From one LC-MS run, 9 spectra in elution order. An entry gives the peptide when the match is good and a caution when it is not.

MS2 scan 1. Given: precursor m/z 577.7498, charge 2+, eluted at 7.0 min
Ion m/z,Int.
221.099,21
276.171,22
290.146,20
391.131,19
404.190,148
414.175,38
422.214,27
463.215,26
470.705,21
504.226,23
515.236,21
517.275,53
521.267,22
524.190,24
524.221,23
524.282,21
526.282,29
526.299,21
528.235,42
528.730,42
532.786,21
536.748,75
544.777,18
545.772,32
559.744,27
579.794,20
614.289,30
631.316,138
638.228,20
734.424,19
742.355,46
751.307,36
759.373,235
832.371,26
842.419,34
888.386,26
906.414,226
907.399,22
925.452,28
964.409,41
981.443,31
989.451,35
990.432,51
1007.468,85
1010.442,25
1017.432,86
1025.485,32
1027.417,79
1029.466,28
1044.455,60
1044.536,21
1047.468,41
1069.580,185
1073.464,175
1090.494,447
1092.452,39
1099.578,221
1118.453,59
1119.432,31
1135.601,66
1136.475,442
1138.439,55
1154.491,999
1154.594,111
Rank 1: M(+15.99)TM(+15.99)QNLNDR
How sure: 0.99
Calculated mass: 1153.4856 Da
Precursor neutral mass: 1153.485 Da
Assigned peaks: 221.099 = a2, 290.146 = y2, 404.190 = y3, 504.226 = y8^2, 517.275 = y4, 524.190 = b4, 614.289 = y5-NH3, 631.316 = y5, 638.228 = b5, 742.355 = y6-NH3, 751.307 = b6, 759.373 = y6, 888.386 = y7-H2O, 906.414 = y7, 989.451 = y8-H2O, 990.432 = y8-NH3, 1007.468 = y8, 1154.491 = precursor

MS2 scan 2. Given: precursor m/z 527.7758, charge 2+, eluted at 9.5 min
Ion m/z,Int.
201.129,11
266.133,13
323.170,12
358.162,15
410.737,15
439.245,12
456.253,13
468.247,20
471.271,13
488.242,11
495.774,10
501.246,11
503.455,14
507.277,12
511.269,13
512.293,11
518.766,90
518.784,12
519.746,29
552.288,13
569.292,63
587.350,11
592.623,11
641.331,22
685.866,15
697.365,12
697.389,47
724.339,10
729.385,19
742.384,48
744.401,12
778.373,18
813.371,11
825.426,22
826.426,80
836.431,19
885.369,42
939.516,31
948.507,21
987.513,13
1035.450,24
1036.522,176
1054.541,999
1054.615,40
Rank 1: DLEKTYSAK
How sure: 0.99
Calculated mass: 1053.5342 Da
Precursor neutral mass: 1053.537 Da
Assigned peaks: 358.162 = b3, 468.247 = y4, 518.766 = precursor-H2O^2, 569.292 = y5, 697.389 = y6, 826.426 = y7, 939.516 = y8, 1054.541 = precursor

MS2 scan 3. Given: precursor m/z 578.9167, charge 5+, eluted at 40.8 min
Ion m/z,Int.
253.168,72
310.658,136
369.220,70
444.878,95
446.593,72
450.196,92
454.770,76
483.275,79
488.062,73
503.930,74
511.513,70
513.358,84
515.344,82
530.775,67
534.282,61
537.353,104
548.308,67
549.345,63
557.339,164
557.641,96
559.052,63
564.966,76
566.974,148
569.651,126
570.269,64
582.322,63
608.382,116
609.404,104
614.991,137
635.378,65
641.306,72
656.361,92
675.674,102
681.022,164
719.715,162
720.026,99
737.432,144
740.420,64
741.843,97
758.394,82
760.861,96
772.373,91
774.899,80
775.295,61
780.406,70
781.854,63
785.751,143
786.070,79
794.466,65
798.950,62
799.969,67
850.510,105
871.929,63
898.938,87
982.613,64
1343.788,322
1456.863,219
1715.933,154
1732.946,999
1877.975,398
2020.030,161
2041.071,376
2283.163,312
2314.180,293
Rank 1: LRPVAAEIYGTKESPQTHYYAVAVVK
How sure: 0.60
Precursor neutral mass: 2889.547 Da
Assigned peaks: 253.168 = b2-NH3, 369.220 = b7^2, 537.353 = b5, 608.382 = b6, 681.022 = y18^3, 737.432 = b7, 850.510 = b8, 1877.975 = y17, 2041.071 = y18, 2283.163 = y20

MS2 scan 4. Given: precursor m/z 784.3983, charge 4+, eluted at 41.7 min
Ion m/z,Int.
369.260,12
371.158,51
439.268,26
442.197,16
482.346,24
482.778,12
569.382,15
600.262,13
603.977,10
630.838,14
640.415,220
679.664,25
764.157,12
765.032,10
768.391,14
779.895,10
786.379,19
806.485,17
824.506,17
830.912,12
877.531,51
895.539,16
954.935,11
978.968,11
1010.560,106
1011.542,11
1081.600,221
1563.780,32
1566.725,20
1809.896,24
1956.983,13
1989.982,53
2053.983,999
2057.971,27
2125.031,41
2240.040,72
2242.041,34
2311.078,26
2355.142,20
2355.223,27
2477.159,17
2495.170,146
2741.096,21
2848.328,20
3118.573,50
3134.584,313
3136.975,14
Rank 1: RVIISAPSADAPM(+15.99)FVM(+15.99)GVNHEKYNNTLK
How sure: 0.90
Calculated mass: 3133.5689 Da
Precursor neutral mass: 3133.564 Da
Assigned peaks: 369.260 = b3, 371.158 = internal-PSAD, 439.268 = b9-H2O^2, 442.197 = internal-PSADA, 482.346 = b4, 569.382 = b5, 603.977 = y15^3, 640.415 = b6, 779.895 = precursor-H2O^4, 806.485 = b8-H2O, 824.506 = b8, 877.531 = b9-H2O, 895.539 = b9, 978.968 = y16^2, 1010.560 = b10, 1081.600 = b11, 1563.780 = y13, 1809.896 = y15, 1989.982 = y17-CH4SO, 2053.983 = y17, 2125.031 = y18, 2240.040 = y19, 2311.078 = y20, 2477.159 = y22-H2O, 2495.170 = y22, 3134.584 = precursor

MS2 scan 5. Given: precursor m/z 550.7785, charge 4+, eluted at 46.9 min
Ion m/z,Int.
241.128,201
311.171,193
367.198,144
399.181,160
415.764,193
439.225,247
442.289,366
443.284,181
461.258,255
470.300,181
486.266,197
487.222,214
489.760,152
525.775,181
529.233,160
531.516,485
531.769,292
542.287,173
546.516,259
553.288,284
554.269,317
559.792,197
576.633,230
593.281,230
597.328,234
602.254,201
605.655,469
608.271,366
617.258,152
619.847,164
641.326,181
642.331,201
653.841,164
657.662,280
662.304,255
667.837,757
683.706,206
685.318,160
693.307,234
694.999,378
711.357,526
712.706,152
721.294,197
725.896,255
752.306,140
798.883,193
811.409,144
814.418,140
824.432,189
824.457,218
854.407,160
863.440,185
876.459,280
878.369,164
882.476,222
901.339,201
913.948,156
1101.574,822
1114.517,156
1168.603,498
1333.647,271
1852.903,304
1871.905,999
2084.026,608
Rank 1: TQVFKDFSELEPDKFQNK
How sure: 0.90
Calculated mass: 2199.0848 Da
Precursor neutral mass: 2199.085 Da
Assigned peaks: 311.171 = b3-H2O, 546.516 = precursor-NH3^4, 559.792 = y9^2, 657.662 = y16^3, 667.837 = y11^2, 711.357 = b12^2, 798.883 = y13^2, 854.407 = y14-NH3^2, 876.459 = y7, 1101.574 = y9-NH3, 1871.905 = y15

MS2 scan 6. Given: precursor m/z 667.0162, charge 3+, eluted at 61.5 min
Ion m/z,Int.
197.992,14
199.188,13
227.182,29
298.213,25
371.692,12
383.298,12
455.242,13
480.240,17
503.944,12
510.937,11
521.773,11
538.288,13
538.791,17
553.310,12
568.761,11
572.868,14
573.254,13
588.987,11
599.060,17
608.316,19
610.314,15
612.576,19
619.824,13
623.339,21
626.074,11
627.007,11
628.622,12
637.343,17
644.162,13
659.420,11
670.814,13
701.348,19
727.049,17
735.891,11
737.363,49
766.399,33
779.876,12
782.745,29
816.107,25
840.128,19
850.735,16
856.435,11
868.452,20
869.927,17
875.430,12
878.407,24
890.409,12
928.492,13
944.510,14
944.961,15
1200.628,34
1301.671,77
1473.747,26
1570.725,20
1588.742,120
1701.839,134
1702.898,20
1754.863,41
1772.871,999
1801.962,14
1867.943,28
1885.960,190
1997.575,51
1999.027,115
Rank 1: IIALDGDTKNSTFSELFK
How sure: 0.90
Calculated mass: 1998.0310 Da
Precursor neutral mass: 1998.027 Da
Assigned peaks: 298.213 = b3, 623.339 = y5, 737.363 = y13^2, 1200.628 = y10, 1301.671 = y11, 1473.747 = y13, 1570.725 = y14-H2O, 1588.742 = y14, 1701.839 = y15, 1754.863 = y16-H2O, 1772.871 = y16, 1867.943 = y17-H2O, 1885.960 = y17, 1999.027 = precursor

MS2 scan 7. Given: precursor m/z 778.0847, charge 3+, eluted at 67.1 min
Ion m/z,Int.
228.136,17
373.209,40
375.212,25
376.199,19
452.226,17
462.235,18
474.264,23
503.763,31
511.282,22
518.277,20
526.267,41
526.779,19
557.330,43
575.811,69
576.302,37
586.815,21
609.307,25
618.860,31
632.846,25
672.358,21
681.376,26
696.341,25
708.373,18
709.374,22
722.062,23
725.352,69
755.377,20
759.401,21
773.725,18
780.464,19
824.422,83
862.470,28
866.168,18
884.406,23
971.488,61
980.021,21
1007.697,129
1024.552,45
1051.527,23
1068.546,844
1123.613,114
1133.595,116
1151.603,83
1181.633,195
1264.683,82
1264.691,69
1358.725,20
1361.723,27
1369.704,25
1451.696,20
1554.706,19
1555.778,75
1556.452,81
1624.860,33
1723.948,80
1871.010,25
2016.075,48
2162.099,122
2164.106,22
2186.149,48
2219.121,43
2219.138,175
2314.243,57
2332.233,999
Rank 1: IGFGSFVDKTVLPFVNTHPEK
How sure: 0.99
Calculated mass: 2331.2263 Da
Precursor neutral mass: 2331.232 Da
Assigned peaks: 373.209 = y3, 452.226 = internal-VNTH, 462.235 = b5, 526.267 = y9-NH3^2, 526.779 = b10^2, 576.302 = b11^2, 609.307 = b6, 632.846 = b12^2, 672.358 = y18^3, 681.376 = b13^2, 696.341 = internal-PFVNTH, 708.373 = b7, 725.352 = y6, 824.422 = y7, 862.470 = y15^2, 971.488 = y8, 1051.527 = y9-NH3, 1068.546 = y9, 1123.613 = a11, 1133.595 = b11-H2O, 1151.603 = b11, 1181.633 = y10, 1264.691 = b12, 1361.723 = b13, 1624.860 = y14, 1723.948 = y15, 1871.010 = y16, 2162.099 = y19, 2186.149 = b20, 2219.138 = y20, 2332.233 = precursor

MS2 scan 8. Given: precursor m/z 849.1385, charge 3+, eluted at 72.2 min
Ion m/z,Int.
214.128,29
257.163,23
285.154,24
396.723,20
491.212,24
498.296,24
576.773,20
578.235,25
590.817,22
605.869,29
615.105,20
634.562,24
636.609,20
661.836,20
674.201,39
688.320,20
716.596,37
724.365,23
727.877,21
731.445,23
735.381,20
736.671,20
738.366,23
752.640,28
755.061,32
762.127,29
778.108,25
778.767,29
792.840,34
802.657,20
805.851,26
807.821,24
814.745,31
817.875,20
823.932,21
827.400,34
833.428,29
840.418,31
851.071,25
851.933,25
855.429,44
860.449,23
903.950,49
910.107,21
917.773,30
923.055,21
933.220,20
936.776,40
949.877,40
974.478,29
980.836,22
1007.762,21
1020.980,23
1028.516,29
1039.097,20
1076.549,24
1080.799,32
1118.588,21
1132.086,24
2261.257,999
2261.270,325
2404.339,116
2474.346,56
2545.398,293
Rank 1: AAAAPSSFQLLYDLKLPVEDKIR
How sure: 0.60
Precursor neutral mass: 2544.394 Da
Assigned peaks: 257.163 = y4-H2O^2, 285.154 = b4, 605.869 = y10^2, 1039.097 = y17^2, 2261.257 = y19, 2474.346 = y22, 2545.398 = precursor

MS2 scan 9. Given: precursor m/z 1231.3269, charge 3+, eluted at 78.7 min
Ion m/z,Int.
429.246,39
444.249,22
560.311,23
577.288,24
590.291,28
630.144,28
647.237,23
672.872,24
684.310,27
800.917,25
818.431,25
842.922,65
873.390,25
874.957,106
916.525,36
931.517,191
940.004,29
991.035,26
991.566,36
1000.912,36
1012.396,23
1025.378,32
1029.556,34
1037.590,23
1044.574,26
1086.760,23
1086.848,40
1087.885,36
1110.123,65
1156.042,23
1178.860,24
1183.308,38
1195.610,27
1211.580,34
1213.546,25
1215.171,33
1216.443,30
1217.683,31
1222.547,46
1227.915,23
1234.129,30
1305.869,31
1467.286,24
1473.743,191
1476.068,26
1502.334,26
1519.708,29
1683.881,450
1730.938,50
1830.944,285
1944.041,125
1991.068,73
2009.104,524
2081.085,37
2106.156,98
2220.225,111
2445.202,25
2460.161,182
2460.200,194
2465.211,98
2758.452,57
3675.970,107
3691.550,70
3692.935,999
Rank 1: YLQTLTTIAAEKNSTIIFPLPIDM(+15.99)LQAIM(+15.99)GPKQ
How sure: 0.90
Calculated mass: 3690.9616 Da
Precursor neutral mass: 3690.959 Da
Assigned peaks: 429.246 = y4, 444.249 = internal-QTLT, 818.431 = b15^2, 916.525 = b8-H2O, 931.517 = b17^2, 1044.574 = b19-H2O^2, 1110.123 = b20^2, 1215.171 = b22^2, 1473.743 = y13, 1502.334 = b27^2, 1683.881 = y15, 1730.938 = b16-H2O, 1830.944 = y16, 1944.041 = y17, 1991.068 = b18-H2O, 2009.104 = b18, 2106.156 = b19, 2758.452 = y25

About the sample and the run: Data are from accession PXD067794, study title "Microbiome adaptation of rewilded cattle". Taxonomy: Bos taurus. The study examines the gut microbiome of a herd of rewilded cattle foraging on forest plants, grasses and seaweeds, using metagenomics, metaproteomics and plant DNA sequencing. Faecal samples from one collection period were analysed by metaproteomics to see which forages are digested and how microbial functions look. The sample: material: feces; setting: rewilded free-ranging herd, forest and coastal foraging; extract: microbial cell protein, in-gel tryptic digest. The protease here was trypsin. The spectra were recorded on timsTOF Pro.